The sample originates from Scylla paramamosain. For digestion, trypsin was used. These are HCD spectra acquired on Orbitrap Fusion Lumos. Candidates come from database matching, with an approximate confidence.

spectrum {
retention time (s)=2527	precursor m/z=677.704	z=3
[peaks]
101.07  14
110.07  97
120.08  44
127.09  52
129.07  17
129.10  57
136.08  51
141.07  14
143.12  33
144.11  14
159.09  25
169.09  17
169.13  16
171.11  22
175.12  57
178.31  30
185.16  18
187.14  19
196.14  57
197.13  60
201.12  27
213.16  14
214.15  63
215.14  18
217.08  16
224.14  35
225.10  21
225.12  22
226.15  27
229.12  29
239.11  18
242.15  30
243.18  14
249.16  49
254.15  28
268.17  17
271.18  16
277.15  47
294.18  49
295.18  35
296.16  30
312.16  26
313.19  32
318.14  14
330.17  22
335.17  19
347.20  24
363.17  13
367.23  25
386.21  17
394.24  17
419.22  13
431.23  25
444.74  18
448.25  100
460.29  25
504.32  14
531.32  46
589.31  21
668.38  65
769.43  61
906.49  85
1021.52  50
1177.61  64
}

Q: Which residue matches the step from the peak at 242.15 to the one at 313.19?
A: Observed 71.04, residue mass 71.04, matched to alanine (A).

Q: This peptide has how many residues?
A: Residues: 19.

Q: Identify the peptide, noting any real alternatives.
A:
  QLAVLDTLGVDHTHAITAR: 99%

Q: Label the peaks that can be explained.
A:
mz,ion
101.07,a1
110.07,Imm-H
143.12,int AV-CO
171.11,int AV
175.12,y1
185.16,int VL-CO
187.14,int TL-CO
197.13,int TL-H2O
201.12,int LD-CO
213.16,int VL
214.15,a2
215.14,int TL
217.08,int DT
224.14,b2-H2O
225.12,b2-NH3
229.12,int LD
239.11,int HT
242.15,b2
295.18,b3-H2O
296.16,b3-NH3
312.16,int LDT-H2O
313.19,b3
330.17,int LDT
347.20,y3
394.24,b4-H2O
444.74,y8-H2O++
460.29,y4
531.32,y5
589.31,y11++
668.38,y6
769.43,y7
906.49,y8
1021.52,y9
1177.61,y11

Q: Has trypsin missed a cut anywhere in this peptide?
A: No missed sites.